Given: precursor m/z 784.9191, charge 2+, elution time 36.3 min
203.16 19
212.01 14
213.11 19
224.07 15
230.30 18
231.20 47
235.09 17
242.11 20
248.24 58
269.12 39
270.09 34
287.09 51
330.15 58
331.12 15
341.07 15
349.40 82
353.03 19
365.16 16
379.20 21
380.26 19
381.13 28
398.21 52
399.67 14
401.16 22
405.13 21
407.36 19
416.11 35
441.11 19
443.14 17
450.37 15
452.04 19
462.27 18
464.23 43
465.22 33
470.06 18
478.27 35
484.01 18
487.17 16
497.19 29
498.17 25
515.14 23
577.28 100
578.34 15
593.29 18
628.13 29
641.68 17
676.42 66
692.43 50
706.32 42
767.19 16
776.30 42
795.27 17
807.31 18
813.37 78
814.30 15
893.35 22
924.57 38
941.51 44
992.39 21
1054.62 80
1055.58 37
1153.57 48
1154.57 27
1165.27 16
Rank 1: GQTEVIQHVLDTTK 0.99
PTMs: none
Elemental formula: C67H113N19O24
Precursor error: +2.0 ppm
Bond coverage: 11 of 13
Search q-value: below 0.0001
Protein match: Polyketide synthase PksN (pksN, O31782)
Position in protein: 1372-1385
Peak identities: 248.24 is y2, 349.40 is y3, 464.23 is y4, 577.28 is y5, 676.42 is y6, 813.37 is y7, 407.36 is y7++, 941.51 is y8, 1054.62 is y9, 1153.57 is y10, 692.43 is y12++, 287.09 is b3, 416.11 is b4, 515.14 is b5, 628.13 is b6, 893.35 is b8, 992.39 is b9, 269.12 is b3-H2O, 497.19 is b5-H2O, 487.17 is a5, 776.30 is p-H2O++, 578.34 is y5 13C, 814.30 is y7 13C, 1055.58 is y9 13C, 1154.57 is y10 13C

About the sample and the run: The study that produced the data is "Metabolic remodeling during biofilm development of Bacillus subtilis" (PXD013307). The sample comes from Bacillus subtilis subsp. subtilis NCIB 3610 = ATCC 6051 = DSM 10. Experimental condition: strain: NCIB 3610; material: pellicle biofilm cells; time: 32 h. Digestion enzyme: trypsin. Dissociation method: HCD. Fragment masses are of low resolution, good to about 0.5 m/z.